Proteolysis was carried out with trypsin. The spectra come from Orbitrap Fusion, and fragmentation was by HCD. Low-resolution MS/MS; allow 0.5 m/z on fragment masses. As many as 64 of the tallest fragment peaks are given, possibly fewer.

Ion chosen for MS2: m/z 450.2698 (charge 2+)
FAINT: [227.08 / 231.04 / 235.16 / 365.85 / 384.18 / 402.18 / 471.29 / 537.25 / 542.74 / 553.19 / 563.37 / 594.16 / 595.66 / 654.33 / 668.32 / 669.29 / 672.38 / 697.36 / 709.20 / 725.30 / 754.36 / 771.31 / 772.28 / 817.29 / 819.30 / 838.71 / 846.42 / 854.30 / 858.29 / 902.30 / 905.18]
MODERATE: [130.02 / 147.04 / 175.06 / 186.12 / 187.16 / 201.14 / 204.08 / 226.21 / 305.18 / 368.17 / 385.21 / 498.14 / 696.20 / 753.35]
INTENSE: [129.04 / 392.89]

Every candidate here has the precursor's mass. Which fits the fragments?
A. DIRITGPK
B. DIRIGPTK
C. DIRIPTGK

C, namely DIRIPTGK.

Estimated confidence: very high
Peak annotations: y1-H2O (129.04); y1 (147.04); y2-H2O (186.12); a2 (201.14); y2 (204.08); y3 (305.18); b3-NH3 (368.17); b3 (385.21); y7(2+) (392.89); y4 (402.18); b4 (498.14); y6-NH3 (654.33); a6 (668.32); b6 (696.20); b7 (753.35)